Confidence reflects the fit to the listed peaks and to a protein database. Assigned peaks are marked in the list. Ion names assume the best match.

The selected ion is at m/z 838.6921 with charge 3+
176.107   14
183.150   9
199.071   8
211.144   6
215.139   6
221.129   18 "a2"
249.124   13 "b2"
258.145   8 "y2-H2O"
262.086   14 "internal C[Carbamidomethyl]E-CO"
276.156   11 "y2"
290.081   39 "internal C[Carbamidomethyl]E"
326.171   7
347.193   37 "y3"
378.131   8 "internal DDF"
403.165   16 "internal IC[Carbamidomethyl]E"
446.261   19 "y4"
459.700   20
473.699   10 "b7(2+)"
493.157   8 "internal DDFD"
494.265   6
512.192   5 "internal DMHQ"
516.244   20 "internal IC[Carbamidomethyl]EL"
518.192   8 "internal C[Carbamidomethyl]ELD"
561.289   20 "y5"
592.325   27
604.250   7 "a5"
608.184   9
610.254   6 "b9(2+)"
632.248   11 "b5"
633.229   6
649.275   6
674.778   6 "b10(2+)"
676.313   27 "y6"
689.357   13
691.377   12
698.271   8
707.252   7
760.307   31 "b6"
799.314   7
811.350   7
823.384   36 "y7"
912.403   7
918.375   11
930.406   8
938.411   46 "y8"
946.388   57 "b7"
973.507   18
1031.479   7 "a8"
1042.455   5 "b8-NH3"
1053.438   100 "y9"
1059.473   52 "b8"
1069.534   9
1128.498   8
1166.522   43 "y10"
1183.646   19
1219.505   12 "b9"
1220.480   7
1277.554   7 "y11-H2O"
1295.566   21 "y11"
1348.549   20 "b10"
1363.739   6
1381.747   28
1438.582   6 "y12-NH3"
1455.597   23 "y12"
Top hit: FTDMHQWIC[Carbamidomethyl]ELDDFDDVAEK
Estimated probability: 99%
PTMs: carbamidomethylation on C9 | Precursor mass error: +1.2 ppm | Backbone bonds with an ion: 15 of 19 | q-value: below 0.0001 | Protein match: Protein IscX (iscX, A0A6L9JQT2) | Position in protein: 29-48 | Organism: Photorhabdus laumondii | Measured neutral mass: 2513.054 Da
Apparently also in the isolation window: AVVTTSTLYVVPTPIGNLGDITQR/3 at m/z 839.13, with y6 689.357, y9 973.507, y11 1183.646, y13 1381.747

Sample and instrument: The sample comes from Photorhabdus laumondii. The study examines how the Hfq-dependent small RNA ArcZ controls specialized metabolite production in entomopathogenic bacteria by base-pairing with the mRNA of the repressor HexA. Label-free proteomics of bacterial cell pellets was used alongside transcriptomics to describe the regulon. The protein sample was treated with trypsin for digestion. The spectra were recorded on Q Exactive.